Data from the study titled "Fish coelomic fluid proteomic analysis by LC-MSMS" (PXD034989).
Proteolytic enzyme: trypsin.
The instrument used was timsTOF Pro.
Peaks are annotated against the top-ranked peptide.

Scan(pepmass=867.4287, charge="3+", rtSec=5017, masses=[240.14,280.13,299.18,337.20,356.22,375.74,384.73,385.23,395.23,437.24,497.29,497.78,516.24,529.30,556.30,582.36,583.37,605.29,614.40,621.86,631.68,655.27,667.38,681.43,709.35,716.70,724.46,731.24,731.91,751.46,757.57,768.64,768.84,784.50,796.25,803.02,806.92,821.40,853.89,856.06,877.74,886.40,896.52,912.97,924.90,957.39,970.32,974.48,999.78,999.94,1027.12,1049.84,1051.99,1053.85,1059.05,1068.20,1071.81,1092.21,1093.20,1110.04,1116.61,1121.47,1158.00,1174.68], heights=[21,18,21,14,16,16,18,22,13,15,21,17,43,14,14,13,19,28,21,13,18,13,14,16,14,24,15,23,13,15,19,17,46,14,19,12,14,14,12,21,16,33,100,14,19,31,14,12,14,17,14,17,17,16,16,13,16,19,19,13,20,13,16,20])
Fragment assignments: y4 516.24 | y7 957.39 | y12++ 768.84 | b6 556.30 | b9 896.52
Best match: QSVAIGLVQPAPATFYDYYEPDR (60%) or anything else (40%)
Neutral mass: 2599.264 Da